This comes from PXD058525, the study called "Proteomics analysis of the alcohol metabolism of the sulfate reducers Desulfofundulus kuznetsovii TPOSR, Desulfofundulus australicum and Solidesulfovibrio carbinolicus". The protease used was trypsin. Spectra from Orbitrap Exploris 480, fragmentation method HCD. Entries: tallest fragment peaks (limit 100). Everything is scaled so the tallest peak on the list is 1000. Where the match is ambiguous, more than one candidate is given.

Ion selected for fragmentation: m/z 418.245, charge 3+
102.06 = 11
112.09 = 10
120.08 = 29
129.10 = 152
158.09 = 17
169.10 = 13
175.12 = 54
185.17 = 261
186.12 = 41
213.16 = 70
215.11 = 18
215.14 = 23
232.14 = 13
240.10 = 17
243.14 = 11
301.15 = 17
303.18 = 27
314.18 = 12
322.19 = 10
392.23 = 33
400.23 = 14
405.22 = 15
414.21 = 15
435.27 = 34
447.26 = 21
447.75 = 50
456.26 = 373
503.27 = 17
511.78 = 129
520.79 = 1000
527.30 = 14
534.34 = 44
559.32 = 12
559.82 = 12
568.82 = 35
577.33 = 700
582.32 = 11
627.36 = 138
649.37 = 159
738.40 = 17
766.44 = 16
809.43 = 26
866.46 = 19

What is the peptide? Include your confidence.
  VLEQRPNLAGR - 99%

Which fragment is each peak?
102.06 (E immonium), 112.09 (R-NH3 immonium), 158.09 (y1-NH3), 175.12 (y1), 185.17 (a2), 213.16 (b2), 215.11 (y2-NH3), 215.14 (LE-CO internal), 232.14 (y2), 243.14 (LE internal), 303.18 (y3), 314.18 (y6++), 392.23 (y7++), 414.21 (EQR internal), 447.75 (y8-NH3++), 456.26 (y8++), 511.78 (y9-H2O++), 520.79 (y9++), 527.30 (LEQR internal), 568.82 (y10-NH3++), 577.33 (y10++), 627.36 (y6), 766.44 (y7-NH3)